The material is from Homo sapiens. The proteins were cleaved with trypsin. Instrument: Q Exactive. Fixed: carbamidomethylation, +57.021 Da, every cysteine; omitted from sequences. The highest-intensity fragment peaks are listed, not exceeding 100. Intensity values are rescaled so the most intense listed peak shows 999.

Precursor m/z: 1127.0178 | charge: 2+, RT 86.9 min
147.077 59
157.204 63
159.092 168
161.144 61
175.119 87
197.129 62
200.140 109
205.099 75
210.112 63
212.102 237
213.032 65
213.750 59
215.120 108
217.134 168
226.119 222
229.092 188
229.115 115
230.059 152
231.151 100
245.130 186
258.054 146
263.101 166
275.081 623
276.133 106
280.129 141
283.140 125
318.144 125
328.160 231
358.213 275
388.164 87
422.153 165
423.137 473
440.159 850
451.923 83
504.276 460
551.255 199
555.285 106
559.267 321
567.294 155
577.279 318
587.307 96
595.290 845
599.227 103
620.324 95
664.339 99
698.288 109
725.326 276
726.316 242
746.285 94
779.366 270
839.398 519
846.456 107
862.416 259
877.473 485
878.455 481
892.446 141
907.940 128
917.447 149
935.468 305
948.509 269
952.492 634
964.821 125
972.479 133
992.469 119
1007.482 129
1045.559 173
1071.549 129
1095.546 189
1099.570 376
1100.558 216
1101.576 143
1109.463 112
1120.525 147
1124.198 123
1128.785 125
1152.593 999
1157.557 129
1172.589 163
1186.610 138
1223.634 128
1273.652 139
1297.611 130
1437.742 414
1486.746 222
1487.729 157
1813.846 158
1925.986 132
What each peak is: y2 280.129; y3 440.159; b5 595.290; b7 839.398; b8 952.492; b9 1099.570; b12 1486.746; b15 1813.846; y2-NH3 263.101; y3-NH3 423.137; b5-H2O 577.279; b8-NH3 935.468; a5 567.294; int NNV 328.160; int PFL 358.213; int CNI 388.164
Match: KFSTMPFLFCNINNVCNF
Probability correct: 0.90
Other possibilities: none in contention
Mods: only the fixed ones
Calculated mass: 2252.0217 Da
Error: -0.3 ppm
Explained intensity: 31%
Backbone bonds with an ion: 7 of 17
Source protein: Collagen alpha-1(IV) chain (COL4A1, P02462)
Residues: 1496-1513
Order taken from the database: K1-M5, P6-F7, C10-I12, N13-V15, N17-F18